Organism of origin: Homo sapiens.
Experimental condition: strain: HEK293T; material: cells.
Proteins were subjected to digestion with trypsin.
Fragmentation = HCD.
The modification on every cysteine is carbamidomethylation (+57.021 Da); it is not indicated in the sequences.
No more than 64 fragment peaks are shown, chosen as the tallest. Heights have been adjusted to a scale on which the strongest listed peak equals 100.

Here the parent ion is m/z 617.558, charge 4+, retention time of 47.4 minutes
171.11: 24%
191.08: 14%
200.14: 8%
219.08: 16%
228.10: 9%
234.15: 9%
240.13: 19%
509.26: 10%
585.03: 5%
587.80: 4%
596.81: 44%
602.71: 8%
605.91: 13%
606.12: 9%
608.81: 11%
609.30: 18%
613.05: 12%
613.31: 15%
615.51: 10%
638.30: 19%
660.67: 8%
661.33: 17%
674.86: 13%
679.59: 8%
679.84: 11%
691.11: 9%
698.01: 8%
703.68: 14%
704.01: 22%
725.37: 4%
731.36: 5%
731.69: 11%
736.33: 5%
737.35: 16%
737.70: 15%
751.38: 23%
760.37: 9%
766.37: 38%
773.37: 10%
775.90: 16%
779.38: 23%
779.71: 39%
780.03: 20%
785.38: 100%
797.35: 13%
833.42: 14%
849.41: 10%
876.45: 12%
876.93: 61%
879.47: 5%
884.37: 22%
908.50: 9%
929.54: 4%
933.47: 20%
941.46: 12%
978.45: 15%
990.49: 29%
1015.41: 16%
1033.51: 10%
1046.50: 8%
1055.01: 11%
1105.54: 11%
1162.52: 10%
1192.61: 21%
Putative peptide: IGSTENISN(deam)TKEPSEKLESTSSK 99%
PTMs: deamidation on N9; Explained intensity: 58%; Cleavages seen: 17 of 22; Protein: E3 ubiquitin-protein ligase RBBP6 (RBBP6, Q7Z6E9); Taxon: Homo sapiens; Measured neutral mass: 2466.203 Da; Order not fixed by the main ion series: P13-E15, S19-S21, S22-K23
Fragment assignments:
171.11: b2+
234.15: y2+
240.13: b3-H2O+
509.26: y5+
587.80: y11-H2O++
596.81: y11++
613.05: prec-H2O++++
613.31: prec-NH3++++
638.30: y6+
660.67: y18+++
661.33: y12++
703.68: y19+++
704.01: y19+++ isotope
725.37: y13++
737.35: y20+++
751.38: y7+
766.37: y21+++
775.90: y14++
785.38: y22+++
833.42: y15++
876.93: y16++
879.47: y8+
933.47: y17++
990.49: y18++
1046.50: y19-NH3++
1055.01: y19++
1105.54: y20++
1192.61: y11+